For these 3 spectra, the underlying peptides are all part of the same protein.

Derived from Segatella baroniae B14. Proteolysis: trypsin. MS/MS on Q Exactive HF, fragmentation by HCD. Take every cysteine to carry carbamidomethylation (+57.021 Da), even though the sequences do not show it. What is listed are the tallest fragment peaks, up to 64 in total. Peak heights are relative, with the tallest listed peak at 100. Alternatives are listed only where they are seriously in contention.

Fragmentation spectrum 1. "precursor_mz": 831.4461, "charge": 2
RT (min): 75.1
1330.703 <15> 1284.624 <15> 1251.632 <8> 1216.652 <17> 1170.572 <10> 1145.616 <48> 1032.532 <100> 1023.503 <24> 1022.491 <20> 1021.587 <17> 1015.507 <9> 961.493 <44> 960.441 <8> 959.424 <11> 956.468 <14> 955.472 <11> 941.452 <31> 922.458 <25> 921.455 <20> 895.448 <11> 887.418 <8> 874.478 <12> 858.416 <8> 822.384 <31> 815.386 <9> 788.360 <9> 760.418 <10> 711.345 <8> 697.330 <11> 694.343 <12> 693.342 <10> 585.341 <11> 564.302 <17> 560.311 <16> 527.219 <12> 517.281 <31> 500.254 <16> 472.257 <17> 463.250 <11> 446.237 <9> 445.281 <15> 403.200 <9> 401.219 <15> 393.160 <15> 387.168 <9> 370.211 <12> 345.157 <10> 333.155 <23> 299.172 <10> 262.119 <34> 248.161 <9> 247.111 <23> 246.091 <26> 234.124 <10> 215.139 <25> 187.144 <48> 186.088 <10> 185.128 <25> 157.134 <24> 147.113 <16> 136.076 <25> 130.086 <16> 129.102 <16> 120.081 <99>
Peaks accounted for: y1 = 147.113 | y4 = 445.281 | y5 = 560.311 | y7 = 760.418 | y8 = 874.478 | y9 = 961.493 | y10 = 1032.532 | y11 = 1145.616 | y12 = 1216.652 | y13 = 1330.703 | b2 = 185.128 | b4 = 446.237 | b5 = 517.281 | y1-H2O = 129.102 | y1-NH3 = 130.086 | y10-NH3 = 1015.507 | y11-H2O++ = 564.302 | b5-NH3 = 500.254 | a2 = 157.134 | int(NA) = 186.088 | int(FN-CO) = 234.124 | int(FN) = 262.119 | int(NAI) = 299.172 | int(FNA) = 333.155 | int(NAIA) = 370.211 | Imm-F = 120.081
Suggested sequence: ALFNAIASNSIDNLAK - very high
Looks chimeric with: TLEDATAGEAFVNFTVEETNTTK/3 at m/z 830.06, with b2 = 215.139 | y2 = 248.161 | y4 = 463.250 | y6 = 693.342 | y7 = 822.384 | y8 = 921.455

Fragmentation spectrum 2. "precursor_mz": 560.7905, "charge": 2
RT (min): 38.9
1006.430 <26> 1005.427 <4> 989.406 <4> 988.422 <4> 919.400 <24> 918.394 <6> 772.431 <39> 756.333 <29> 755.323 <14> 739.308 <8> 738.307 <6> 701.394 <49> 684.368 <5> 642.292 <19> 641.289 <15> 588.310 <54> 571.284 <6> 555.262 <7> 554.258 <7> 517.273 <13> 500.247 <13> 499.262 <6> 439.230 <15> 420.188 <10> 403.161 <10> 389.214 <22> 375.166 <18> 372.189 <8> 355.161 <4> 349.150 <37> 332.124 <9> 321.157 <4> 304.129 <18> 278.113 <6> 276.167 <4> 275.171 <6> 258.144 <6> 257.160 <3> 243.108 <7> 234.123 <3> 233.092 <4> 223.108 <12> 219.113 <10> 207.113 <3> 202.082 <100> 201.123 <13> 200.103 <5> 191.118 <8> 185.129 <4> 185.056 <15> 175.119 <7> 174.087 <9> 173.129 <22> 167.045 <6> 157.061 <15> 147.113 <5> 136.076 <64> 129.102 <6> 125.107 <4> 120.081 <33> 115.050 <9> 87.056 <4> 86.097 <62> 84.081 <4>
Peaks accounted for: y1 = 147.113 | y2 = 275.171 | y3 = 389.214 | y4 = 517.273 | y5 = 588.310 | y6 = 701.394 | y7 = 772.431 | b2 = 202.082 | b3 = 349.150 | b4 = 420.188 | y1-H2O = 129.102 | y2-H2O = 257.160 | y2-NH3 = 258.144 | y3-NH3 = 372.189 | y4-H2O = 499.262 | y4-NH3 = 500.247 | y5-NH3 = 571.284 | y6-NH3 = 684.368 | b2-NH3 = 185.056 | b3-NH3 = 332.124 | b4-NH3 = 403.161 | a2 = 174.087 | a3 = 321.157 | int(AL) = 185.129 | int(FA-CO) = 191.118 | int(AQ) = 200.103 | int(FA) = 219.113 | int(QN) = 243.108 | Imm-K-NH3 = 84.081 | Imm-L/I = 86.097 | Imm-N = 87.056 | Imm-F = 120.081
Suggested sequence: SNFALAQNQK - very high

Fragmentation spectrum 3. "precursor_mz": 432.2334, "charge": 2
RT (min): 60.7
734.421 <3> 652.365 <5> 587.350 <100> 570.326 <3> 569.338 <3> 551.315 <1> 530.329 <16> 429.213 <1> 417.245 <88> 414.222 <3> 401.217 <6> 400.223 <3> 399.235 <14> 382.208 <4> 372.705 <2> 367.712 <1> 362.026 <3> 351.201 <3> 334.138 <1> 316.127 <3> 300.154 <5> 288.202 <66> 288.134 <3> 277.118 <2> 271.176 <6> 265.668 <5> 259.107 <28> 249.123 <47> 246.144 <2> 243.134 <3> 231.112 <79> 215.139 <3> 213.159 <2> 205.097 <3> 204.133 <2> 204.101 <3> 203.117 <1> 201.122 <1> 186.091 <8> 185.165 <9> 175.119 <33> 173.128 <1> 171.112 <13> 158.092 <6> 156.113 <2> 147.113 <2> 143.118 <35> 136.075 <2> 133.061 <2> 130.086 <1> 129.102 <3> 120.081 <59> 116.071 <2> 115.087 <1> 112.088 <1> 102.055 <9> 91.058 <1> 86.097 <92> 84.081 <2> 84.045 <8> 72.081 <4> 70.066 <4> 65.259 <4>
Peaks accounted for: y1 = 175.119 | y2 = 288.202 | y3 = 417.245 | y4 = 530.329 | y4++ = 265.668 | y5 = 587.350 | y6 = 734.421 | y6++ = 367.712 | b2 = 277.118 | b3 = 334.138 | y1-NH3 = 158.092 | y2-NH3 = 271.176 | y3-H2O = 399.235 | y5-H2O = 569.338 | y5-NH3 = 570.326 | b2-H2O = 259.107 | b3-H2O = 316.127 | b4-H2O = 429.213 | a1 = 102.055 | a2 = 249.123 | int(GL-CO) = 143.118 | int(GL) = 171.112 | int(FG) = 205.097 | int(LE-CO) = 215.139 | int(LE) = 243.134 | int(GLE) = 300.154 | Imm-E-H2O = 84.045 | Imm-L/I = 86.097 | Imm-R-NH3 = 112.088 | Imm-F = 120.081
Suggested sequence: EFGLELR - very high

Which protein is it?
Aminopeptidase (pepC, D8DUW6).

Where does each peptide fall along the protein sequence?
ALFNAIASNSIDNLAK (47-62), SNFALAQNQK (103-112), EFGLELR (205-211).

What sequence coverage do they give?
33 of 468 residues, which is 7%.